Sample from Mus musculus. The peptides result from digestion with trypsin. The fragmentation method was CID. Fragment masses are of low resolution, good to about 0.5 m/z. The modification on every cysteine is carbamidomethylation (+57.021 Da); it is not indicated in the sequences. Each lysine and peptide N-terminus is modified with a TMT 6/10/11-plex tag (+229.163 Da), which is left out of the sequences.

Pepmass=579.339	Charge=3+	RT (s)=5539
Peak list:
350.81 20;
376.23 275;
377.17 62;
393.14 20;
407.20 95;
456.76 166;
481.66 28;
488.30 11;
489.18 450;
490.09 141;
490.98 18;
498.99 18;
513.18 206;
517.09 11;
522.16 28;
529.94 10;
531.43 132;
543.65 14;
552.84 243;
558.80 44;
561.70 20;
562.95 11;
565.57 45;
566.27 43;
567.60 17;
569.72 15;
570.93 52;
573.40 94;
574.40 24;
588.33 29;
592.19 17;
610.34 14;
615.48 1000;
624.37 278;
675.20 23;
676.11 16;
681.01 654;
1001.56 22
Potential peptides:
#1 TMQGSEVVSVLK - 60%
#2 LEAFGQGESVLK - 30%
The fragments do not clearly separate these candidates.
Peaks accounted for, assuming the first: 376.23 = y1; 377.17 = y1 M+1; 481.66 = b7++; 489.18 = y2; 490.09 = y2 M+1; 522.16 = b8-H2O++; 531.43 = b8++; 573.40 = parent-H2O+++; 588.33 = y3; 615.48 = b10-H2O++; 624.37 = b10++; 675.20 = y4; 681.01 = b11++